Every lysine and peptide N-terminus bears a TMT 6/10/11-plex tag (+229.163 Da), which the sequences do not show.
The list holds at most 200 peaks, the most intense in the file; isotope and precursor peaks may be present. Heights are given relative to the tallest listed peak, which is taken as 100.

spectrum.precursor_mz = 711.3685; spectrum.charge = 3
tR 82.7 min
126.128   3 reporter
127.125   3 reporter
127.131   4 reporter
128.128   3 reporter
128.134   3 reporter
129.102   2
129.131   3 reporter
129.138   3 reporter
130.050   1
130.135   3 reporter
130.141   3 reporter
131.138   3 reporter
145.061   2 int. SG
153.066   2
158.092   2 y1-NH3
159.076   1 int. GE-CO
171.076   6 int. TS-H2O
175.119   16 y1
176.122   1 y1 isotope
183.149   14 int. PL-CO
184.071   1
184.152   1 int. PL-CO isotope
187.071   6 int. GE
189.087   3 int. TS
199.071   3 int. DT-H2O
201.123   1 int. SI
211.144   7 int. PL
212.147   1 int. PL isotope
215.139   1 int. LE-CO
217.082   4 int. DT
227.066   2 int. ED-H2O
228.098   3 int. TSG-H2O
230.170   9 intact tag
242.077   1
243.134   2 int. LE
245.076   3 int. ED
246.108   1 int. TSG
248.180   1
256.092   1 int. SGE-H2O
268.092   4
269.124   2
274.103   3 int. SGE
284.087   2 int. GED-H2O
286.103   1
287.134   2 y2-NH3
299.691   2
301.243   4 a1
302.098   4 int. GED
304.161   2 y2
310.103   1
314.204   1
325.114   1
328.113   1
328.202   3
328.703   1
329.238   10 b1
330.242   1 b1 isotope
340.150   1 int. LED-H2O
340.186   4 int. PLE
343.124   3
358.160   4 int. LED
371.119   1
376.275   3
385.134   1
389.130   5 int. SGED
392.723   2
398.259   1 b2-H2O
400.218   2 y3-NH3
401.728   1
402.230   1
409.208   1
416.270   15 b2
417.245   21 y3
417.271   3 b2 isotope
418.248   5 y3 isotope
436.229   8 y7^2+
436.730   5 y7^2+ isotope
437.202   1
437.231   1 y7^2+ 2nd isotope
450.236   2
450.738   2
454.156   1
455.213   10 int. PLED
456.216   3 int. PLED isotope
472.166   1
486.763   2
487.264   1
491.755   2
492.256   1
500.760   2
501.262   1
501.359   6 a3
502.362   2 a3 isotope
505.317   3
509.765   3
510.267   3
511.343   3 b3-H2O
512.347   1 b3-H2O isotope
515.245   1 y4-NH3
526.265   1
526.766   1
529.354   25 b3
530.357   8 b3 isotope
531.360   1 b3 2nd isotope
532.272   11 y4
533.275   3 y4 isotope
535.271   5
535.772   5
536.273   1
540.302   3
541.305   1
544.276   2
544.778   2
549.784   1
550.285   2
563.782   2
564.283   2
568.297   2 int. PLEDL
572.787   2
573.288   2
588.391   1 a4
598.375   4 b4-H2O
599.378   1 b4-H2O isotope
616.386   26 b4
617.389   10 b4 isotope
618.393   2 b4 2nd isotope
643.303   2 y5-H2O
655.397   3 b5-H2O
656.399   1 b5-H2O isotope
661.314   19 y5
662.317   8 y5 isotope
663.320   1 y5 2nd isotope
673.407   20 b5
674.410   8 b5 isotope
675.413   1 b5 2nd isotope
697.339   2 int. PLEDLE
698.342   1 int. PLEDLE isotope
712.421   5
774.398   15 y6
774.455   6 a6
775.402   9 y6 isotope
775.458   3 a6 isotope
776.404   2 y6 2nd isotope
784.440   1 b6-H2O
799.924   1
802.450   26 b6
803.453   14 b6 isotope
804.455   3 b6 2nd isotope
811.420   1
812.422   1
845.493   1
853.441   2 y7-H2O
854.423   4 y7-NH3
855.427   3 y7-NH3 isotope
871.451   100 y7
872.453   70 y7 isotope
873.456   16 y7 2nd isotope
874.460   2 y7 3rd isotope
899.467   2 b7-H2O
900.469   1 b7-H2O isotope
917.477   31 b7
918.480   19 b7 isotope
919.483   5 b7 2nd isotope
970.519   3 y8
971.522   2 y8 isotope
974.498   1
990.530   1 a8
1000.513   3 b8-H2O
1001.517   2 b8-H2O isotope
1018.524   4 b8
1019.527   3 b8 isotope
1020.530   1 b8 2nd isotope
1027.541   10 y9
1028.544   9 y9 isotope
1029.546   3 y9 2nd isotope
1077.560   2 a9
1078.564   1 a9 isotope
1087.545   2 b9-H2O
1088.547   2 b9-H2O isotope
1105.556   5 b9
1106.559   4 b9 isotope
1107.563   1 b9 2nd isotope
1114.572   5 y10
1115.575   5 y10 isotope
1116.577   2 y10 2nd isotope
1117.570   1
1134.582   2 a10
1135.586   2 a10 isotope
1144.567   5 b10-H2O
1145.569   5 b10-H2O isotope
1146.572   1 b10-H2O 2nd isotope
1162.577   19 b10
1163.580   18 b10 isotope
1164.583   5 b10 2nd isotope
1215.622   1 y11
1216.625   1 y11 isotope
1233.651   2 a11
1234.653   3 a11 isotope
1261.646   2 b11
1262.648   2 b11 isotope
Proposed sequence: VSISGEDTSGVPLEDLER
Match confidence: very high, 99%
Formula: C87[13C]4H151N22[15N]O35
Calculated monoisotopic mass: 2131.0847 Da
Bonds covered: 17 of 17
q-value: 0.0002
Measured neutral mass: 2131.084 Da
Residues whose order the peaks leave open: none

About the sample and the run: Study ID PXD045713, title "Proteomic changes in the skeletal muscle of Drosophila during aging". Organism of origin: Drosophila melanogaster. Conditions of this sample: run type: fraction series; strain: w1118; material: thorax (skeletal muscle), male; mixed conditions: age 1 week and 8 weeks; fraction: 2. The digesting enzyme was trypsin. Which instrument and fragmentation? Orbitrap Fusion and HCD.